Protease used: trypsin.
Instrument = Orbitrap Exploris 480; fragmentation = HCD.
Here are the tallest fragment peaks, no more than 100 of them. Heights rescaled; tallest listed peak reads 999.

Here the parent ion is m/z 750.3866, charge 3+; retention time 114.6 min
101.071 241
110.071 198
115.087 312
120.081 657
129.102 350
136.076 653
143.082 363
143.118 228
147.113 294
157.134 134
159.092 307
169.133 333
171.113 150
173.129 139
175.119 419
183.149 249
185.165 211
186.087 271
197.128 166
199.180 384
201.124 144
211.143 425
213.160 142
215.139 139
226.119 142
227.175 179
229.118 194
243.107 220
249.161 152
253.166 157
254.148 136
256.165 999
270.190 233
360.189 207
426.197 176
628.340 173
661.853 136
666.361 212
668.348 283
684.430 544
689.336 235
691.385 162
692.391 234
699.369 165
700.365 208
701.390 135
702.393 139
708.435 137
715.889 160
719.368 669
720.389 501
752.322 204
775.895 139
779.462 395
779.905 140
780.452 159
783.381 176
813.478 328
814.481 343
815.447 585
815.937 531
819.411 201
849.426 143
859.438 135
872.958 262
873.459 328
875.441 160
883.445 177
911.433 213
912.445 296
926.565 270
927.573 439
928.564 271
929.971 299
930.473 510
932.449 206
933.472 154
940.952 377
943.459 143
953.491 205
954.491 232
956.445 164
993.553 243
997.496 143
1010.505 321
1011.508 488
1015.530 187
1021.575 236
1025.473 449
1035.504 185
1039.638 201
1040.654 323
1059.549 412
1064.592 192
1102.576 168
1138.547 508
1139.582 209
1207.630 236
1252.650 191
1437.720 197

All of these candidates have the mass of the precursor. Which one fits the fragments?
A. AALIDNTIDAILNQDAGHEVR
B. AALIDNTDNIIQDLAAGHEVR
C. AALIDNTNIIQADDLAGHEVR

(A)

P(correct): 90%
Not ruled out: AALLDNTIDAILNQDAGHEVR - 5%
Annotation (top candidate): 101.071 is imm. Q, 110.071 is imm. H, 115.087 is a_2, 143.082 is b_2, 175.119 is y_1, 256.165 is b_3, 661.853 is y_12^2, 668.348 is y_6, 699.369 is b_7, 719.368 is y_13^2, 775.895 is y_14^2, 783.381 is y_7, 883.445 is y_16^2, 911.433 is y_8, 932.449 is y_17-NH3^2, 940.952 is y_17^2, 997.496 is y_18^2, 1025.473 is y_9, 1138.547 is y_10, 1437.720 is y_13
Probable second peptide in the scan: IVHGGQVFDGPVLLEPEVVLK, 3+, precursor 749.09. Ions: 147.113 is y_1, 213.160 is b_2, 684.430 is y_6, 691.385 is b_7, 1010.505 is b_10, 1039.638 is y_9